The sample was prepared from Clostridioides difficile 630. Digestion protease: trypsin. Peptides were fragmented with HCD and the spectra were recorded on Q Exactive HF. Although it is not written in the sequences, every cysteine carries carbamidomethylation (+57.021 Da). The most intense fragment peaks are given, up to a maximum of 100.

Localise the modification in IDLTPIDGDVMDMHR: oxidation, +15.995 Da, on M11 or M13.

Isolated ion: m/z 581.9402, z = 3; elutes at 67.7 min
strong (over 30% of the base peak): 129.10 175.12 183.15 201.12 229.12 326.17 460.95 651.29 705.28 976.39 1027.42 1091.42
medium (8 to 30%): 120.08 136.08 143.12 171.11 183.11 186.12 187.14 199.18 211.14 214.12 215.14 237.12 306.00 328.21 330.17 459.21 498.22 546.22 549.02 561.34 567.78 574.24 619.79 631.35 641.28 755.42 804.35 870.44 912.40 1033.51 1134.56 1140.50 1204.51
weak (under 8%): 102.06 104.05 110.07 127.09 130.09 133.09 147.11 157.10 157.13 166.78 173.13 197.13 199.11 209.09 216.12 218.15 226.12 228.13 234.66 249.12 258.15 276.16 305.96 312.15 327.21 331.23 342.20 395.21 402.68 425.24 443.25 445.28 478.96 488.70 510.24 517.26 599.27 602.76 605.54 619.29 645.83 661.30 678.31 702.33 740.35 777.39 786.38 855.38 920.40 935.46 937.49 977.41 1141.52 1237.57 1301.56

M13 is the modified position, so the peptide reads IDLTPIDGDVMDM[+15.9949]HR. Looking at y3 at 459.21 and y4 at 574.24, the match is with M13, not with M11.

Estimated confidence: confident
Explained peaks: y1 (175.12), y3 (459.21), y4 (574.24), y5 (705.28), y6 (804.35), y6 2+ (402.68), y8 (976.39), y8 2+ (488.70), y9 (1091.42), y9 2+ (546.22), y10 (1204.51), y10 2+ (602.76), y11 (1301.56), y11 2+ (651.29), b2 (229.12), b3 (342.20), b4 (443.25), y3-CH4SO (395.21), y5-CH4SO (641.28), y7-CH4SO (855.38), y8-CH4SO (912.40), y9-CH4SO (1027.42), y11-CH4SO 2+ (619.29), b4-H2O (425.24), a2 (201.12), int PID (326.17), int DLT (330.17), int PIDGD (498.22), M immonium (104.05), H immonium (110.07)